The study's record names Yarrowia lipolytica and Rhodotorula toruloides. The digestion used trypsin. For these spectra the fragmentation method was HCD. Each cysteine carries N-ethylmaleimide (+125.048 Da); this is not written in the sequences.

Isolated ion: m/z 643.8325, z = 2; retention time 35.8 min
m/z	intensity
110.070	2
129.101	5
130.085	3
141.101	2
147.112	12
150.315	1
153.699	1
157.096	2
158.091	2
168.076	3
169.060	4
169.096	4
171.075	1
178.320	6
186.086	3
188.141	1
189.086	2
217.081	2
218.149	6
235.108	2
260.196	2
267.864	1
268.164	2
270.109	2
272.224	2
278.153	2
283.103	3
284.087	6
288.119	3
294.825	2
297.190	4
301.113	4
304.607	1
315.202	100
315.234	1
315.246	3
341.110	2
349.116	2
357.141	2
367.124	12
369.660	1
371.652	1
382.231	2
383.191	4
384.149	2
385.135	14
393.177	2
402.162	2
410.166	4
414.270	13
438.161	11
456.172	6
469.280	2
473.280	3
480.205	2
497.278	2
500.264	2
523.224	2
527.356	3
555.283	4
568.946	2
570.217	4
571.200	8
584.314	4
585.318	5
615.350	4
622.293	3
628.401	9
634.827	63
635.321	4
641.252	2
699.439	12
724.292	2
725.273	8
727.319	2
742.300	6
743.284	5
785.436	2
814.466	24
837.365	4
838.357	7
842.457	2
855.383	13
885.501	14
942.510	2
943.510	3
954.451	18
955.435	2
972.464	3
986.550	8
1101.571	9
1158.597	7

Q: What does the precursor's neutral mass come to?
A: Mass (neutral) 1285.650 Da, computed as (m/z − 1.00728) × 2.

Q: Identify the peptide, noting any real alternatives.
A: QGDTADATLVPAK - 0.99

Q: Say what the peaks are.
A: 129.101 (y1-18) | 130.085 (y1-17) | 141.101 (PA-28 internal) | 147.112 (y1) | 158.091 (a2) | 168.076 (b2-18) | 169.060 (b2-17) | 169.096 (PA internal) | 186.086 (b2) | 189.086 (DT-28 internal) | 217.081 (DT internal) | 218.149 (y2) | 268.164 (VPA internal) | 270.109 (DTA-18 internal) | 283.103 (b3-18) | 284.087 (b3-17) | 288.119 (DTA internal) | 297.190 (y3-18) | 301.113 (b3) | 315.202 (y3) | 384.149 (b4-18) | 385.135 (b4-17) | 402.162 (b4) | 414.270 (y4) | 456.172 (b5-17) | 527.356 (y5) | 570.217 (b6-18) | 571.200 (b6-17) | 628.401 (y6) | 634.827 (p-18^2+) | 635.321 (p-17^2+) | 641.252 (b7-18) | 699.439 (y7) | 742.300 (b8-18) | 743.284 (b8-17) | 814.466 (y8) | 855.383 (b9-18) | 885.501 (y9) | 954.451 (b10-18) | 955.435 (b10-17) | 972.464 (b10) | 986.550 (y10) | 1101.571 (y11) | 1158.597 (y12)

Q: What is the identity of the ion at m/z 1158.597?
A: m/z: 1158.597 | Ion: y12 | Description: the last 12 residues (GDTADATLVPAK), charge 1+

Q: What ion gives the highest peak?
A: What appears at m/z 315.202 is y3, namely the last 3 residues (PAK), charge 1+.